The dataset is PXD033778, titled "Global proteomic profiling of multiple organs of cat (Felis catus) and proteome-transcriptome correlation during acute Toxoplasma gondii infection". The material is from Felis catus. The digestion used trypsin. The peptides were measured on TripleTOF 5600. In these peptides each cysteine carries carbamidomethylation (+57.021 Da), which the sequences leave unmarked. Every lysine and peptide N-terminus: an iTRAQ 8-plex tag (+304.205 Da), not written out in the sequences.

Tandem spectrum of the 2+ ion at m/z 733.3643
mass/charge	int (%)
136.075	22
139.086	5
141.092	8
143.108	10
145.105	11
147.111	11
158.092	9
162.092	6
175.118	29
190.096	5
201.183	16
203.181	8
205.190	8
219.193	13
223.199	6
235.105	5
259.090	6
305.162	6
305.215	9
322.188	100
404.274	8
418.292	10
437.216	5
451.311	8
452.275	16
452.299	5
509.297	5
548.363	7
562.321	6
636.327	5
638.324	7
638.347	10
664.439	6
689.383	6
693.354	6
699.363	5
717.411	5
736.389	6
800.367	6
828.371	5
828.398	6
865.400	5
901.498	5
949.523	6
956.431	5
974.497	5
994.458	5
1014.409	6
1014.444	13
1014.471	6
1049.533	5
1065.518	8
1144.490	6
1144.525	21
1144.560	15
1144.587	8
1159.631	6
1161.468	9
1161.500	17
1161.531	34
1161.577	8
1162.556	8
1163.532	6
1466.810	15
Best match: FGEYVEDFR
How sure: 99%
Formula: C61[13C]7H96N15[15N]O20 | Matched intensity: 37% | Bond coverage: 6 of 8 | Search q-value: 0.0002 | Source protein: GRAM domain-containing protein (GRAMD4, A0ABI8AAA4) | Residues: 246-254 | Organism: Felis catus | Order taken from the database: Y4-E6
Peak labels:
imm(Y) 136.075
y1-NH3 158.092
y1 175.118
y2-NH3 305.162
whole tag 305.215
y2 322.188
y3 437.216
b1 452.275
b2 509.297
b3 638.347
y6 828.398
y8 1014.444
b7 1144.560